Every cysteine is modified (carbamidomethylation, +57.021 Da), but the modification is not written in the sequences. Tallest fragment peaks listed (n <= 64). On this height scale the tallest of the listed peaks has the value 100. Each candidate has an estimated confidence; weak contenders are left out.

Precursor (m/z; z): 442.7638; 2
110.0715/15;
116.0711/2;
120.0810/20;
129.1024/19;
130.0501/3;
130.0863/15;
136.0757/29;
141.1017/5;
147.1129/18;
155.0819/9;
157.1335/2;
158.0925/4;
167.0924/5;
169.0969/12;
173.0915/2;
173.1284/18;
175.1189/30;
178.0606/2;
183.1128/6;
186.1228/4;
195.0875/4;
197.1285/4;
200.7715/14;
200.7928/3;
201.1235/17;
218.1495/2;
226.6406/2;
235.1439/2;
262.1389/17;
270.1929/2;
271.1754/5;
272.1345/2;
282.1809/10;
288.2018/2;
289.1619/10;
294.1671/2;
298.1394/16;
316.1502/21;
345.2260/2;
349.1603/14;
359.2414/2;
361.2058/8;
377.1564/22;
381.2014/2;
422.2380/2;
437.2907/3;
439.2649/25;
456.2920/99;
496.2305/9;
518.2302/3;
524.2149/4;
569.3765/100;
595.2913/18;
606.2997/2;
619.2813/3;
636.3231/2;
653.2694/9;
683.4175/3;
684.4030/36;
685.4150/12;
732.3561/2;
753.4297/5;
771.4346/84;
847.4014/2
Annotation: 175.1189 = y1 +R, 288.2018 = y2 +I, 359.2414 = y3 +A, 456.2920 = y4 +P, 569.3765 = y5 +I, 684.4030 = y6 +D, 771.4346 = y7 +S, 201.1235 = b2 +IS, 316.1502 = b3 +D, 158.0925 = y1-NH3, 270.1929 = y2-H2O, 271.1754 = y2-NH3, 439.2649 = y4-NH3, 753.4297 = y7-H2O, 183.1128 = b2-H2O, 298.1394 = b3-H2O, 173.1284 = a2, 141.1017 = internal PA-CO, 169.0969 = internal PA, 282.1809 = internal IPA
Sequence: ISDIPAIR (confident, 99%)
PTMs: none
Molecular formula: C39H69N11O12
Calculated monoisotopic mass: 883.5127 Da
Intensity explained: 60%
Cleavages seen: 7 of 7
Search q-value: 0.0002
Protein: ATP synthase subunit g (LOC726222, A0A7M7LTA8)
Taxon: Apis mellifera

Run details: The sample originates from Apis mellifera. Protease: trypsin. Source instrument: Q Exactive.